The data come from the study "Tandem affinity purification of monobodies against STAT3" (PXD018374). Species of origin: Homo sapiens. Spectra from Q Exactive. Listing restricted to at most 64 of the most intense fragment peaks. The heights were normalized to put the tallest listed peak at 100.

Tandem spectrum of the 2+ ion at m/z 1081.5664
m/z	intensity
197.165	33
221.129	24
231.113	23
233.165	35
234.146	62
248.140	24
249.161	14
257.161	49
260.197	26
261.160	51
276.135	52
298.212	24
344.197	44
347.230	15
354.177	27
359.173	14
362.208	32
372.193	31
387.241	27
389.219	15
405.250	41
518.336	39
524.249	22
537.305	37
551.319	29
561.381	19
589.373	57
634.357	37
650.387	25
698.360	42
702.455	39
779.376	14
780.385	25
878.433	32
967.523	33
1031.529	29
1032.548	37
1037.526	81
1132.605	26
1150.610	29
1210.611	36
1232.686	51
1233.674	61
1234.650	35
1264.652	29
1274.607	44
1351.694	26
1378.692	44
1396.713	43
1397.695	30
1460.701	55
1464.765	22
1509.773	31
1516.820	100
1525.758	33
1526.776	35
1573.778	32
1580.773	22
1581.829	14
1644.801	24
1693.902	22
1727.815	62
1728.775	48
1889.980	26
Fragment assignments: y2 (234.146) | internal-ILA (298.212) | y3 (347.230) | b3-18 (387.241) | b3 (405.250) | b4 (518.336) | y5 (551.319) | a5 (561.381) | b5 (589.373) | y6-64 (634.357) | y6 (698.360) | b6 (702.455) | y9-64 (967.523) | y9 (1031.529) | y9 iso1 (1032.548) | y11-64 (1210.611) | y11 (1274.607) | b11 (1351.694) | y12-64 (1396.713) | y12-64 iso1 (1397.695) | y12 (1460.701) | y13-64 (1509.773) | y13 (1573.778) | y14 (1644.801) | y15-64 (1693.902)
Call: KYILALWNEGYIM(+15.99)GFISK
Est. probability: 0.99
PTMs: oxidation on M13 | Calculated monoisotopic mass: 2161.1282 Da | Explained intensity: 39% | Bond coverage: 11 of 17 | From protein: Signal transducer and activator of transcription 3 (STAT3, P40763) | Organism: Homo sapiens | Neutral mass: 2161.118 Da